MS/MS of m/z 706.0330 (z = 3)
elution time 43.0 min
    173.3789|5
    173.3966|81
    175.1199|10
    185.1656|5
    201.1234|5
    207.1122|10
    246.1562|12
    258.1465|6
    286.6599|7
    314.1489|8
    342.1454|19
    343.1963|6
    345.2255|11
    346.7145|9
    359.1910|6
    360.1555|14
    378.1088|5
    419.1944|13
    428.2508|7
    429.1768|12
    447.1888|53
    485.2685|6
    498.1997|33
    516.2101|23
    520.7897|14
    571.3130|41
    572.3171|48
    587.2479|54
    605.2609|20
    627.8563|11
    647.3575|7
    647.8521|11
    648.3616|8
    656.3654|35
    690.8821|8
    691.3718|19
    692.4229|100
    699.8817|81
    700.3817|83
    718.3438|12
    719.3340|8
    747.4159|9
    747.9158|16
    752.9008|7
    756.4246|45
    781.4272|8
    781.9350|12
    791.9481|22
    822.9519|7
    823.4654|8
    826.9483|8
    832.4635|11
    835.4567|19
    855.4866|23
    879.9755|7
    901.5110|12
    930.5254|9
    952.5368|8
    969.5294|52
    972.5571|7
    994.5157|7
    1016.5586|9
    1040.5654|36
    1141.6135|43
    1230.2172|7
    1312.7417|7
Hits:
1. (-17.03)-QTFSSALSGLTANYPHLVAR (confident)
PTMs: cyclisation to pyroglutamate on the N-terminus; Molecular formula: C95H146N26O29; Mass error: +1.1 ppm; Share of listed intensity explained: 74%; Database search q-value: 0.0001; Neutral mass: 2115.077 Da; Order not fixed by the main ion series: Q1-F3, P15-L17
Fragment annotation: 175.1199 -> y1, 246.1562 -> y2, 345.2255 -> y3, 692.4229 -> y6, 346.7145 -> y6++, 855.4866 -> y7, 428.2508 -> y7++, 969.5294 -> y8, 485.2685 -> y8++, 1040.5654 -> y9, 520.7897 -> y9++, 1141.6135 -> y10, 571.3130 -> y10++, 627.8563 -> y11++, 656.3654 -> y12++, 699.8817 -> y13++, 756.4246 -> y14++, 791.9481 -> y15++, 835.4567 -> y16++, 360.1555 -> b3, 447.1888 -> b4, 605.2609 -> b6, 718.3438 -> b7, 647.3575 -> y12-H2O++, 647.8521 -> y12-NH3++, 690.8821 -> y13-H2O++, 691.3718 -> y13-NH3++, 747.4159 -> y14-H2O++, 747.9158 -> y14-NH3++, 826.9483 -> y16-NH3++, 994.5157 -> y19-NH3++, 342.1454 -> b3-H2O, 429.1768 -> b4-H2O, 516.2101 -> b5-H2O, 587.2479 -> b6-H2O, 419.1944 -> a4, 201.1234 -> internal LS, 258.1465 -> internal LSG, 343.1963 -> internal GLTA, 359.1910 -> internal SSAL, 700.3817 -> y13++ M+1

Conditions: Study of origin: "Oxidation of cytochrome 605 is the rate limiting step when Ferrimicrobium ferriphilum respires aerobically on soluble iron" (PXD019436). This one is from Ferrimicrobium acidiphilum DSM 19497. The peptides result from digestion with trypsin. Fragment spectra were generated by HCD and measured on Orbitrap Fusion.